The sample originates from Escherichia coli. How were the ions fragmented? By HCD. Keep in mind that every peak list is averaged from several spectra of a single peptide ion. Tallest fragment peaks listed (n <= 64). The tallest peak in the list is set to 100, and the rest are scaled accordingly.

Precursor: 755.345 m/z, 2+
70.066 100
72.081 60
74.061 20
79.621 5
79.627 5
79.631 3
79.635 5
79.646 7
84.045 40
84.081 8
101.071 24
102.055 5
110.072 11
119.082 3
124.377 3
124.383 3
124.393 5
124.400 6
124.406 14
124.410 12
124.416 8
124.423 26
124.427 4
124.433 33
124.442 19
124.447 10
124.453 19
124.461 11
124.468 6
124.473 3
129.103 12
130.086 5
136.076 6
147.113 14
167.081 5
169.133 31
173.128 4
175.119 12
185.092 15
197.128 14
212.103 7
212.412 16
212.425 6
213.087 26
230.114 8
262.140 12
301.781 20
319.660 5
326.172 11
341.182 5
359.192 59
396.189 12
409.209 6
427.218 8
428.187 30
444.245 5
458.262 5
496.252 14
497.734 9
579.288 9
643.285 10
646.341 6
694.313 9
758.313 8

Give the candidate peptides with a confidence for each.
* PVETQT[Phospho]QSTVPDK: good
* PVET[Phospho]QTQSTVPDK: speculative

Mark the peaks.
* 70.07 = imm. P
* 72.08 = imm. V
* 74.06 = imm. T
* 84.05 = imm. E-H2O
* 84.08 = imm. K-NH3
* 101.07 = imm. Q
* 102.06 = imm. E
* 129.10 = y1-H2O
* 130.09 = y1-NH3
* 147.11 = y1
* 169.13 = a2
* 197.13 = b2
* 262.14 = y2
* 326.17 = b3
* 341.18 = y3-H2O
* 359.19 = y3
* 409.21 = b4-H2O
* 427.22 = b4
* 458.26 = y4
* 646.34 = y6